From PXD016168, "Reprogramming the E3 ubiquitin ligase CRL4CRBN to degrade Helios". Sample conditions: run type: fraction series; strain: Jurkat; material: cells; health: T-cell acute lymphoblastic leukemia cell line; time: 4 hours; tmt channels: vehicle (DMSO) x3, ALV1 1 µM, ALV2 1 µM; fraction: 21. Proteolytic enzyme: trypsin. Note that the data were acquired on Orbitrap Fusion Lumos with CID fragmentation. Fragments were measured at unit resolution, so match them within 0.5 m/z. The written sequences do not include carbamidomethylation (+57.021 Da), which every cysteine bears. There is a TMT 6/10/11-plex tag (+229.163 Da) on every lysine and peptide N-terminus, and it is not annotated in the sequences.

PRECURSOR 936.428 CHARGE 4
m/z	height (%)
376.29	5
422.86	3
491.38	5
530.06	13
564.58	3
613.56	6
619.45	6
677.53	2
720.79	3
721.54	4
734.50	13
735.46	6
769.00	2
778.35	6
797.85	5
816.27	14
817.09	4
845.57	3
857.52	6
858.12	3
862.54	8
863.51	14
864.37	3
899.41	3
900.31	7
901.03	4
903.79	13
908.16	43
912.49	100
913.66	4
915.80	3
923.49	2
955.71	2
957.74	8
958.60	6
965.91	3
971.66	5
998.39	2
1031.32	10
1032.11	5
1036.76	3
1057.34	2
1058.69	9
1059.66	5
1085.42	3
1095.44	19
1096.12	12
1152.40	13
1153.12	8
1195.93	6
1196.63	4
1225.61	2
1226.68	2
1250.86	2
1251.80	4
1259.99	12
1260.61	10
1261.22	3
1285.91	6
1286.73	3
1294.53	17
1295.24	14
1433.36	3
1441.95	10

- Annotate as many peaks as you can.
  m/z 376.29: y1
m/z 491.38: y2
m/z 619.45: y3
m/z 734.50: y4
m/z 862.54: y5
m/z 1058.69: y7
m/z 530.06: y7(2+)
m/z 1225.61: y8
m/z 613.56: y8(2+)
m/z 677.53: y9(2+)
m/z 1057.34: y16(2+)
m/z 816.27: b13(2+)
m/z 957.74: b16(2+)
m/z 1031.32: b17(2+)
m/z 1095.44: b18(2+)
m/z 1152.40: b19(2+)
m/z 1259.99: b21(2+)
m/z 845.57: y5-NH3
m/z 564.58: y8-H3PO4(2+)
m/z 1260.61: b10-NH3
m/z 1294.53: b22-H3PO4(2+)
m/z 735.46: y4 M+1
m/z 1059.66: y7 M+1
m/z 1226.68: y8 M+1

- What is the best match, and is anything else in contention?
  EGETQGVAFEHESPADFQNSQS[+79.9663]PVQDQDK [probable]